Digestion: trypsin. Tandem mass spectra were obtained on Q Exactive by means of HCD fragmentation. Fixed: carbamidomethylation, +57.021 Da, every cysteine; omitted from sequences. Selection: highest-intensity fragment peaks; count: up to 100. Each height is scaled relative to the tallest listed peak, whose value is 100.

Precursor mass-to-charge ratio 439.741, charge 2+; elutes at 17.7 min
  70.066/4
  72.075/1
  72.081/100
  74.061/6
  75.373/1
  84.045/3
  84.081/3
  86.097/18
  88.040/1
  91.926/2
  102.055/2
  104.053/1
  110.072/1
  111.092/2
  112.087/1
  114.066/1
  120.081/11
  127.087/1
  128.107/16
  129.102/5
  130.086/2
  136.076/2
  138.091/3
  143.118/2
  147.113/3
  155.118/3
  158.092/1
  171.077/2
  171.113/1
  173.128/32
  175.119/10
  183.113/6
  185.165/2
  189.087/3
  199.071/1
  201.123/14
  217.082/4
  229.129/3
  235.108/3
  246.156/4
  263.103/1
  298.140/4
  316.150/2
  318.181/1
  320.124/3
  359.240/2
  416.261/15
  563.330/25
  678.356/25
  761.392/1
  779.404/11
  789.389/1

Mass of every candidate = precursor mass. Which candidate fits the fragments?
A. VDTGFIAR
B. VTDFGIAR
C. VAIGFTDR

Answer: B
Matches among the b and y ions: 6 for A, 9 for B and 4 for C.

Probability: 0.99
Annotation: 72.081 is Imm-V, 173.128 is a2, 563.330 is y5, 678.356 is y6, 86.097 is Imm-L/I, 416.261 is y4, 201.123 is b2, 120.081 is Imm-F, 779.404 is y7, 175.119 is y1, 74.061 is Imm-T, 183.113 is b2-H2O, 298.140 is b3-H2O, 246.156 is y2, 217.082 is internal-TD, 235.108 is internal-DF-CO, 229.129 is y2-NH3, 320.124 is internal-DFG, 189.087 is internal-TD-CO, 316.150 is b3, 359.240 is y3, 143.118 is internal-GI-CO, 158.092 is y1-NH3, 112.087 is Imm-R-NH3, 263.103 is internal-DF, 318.181 is internal-FGI, 171.113 is internal-GI, 199.071 is internal-TD-H2O, 88.040 is Imm-D, 761.392 is y7-H2O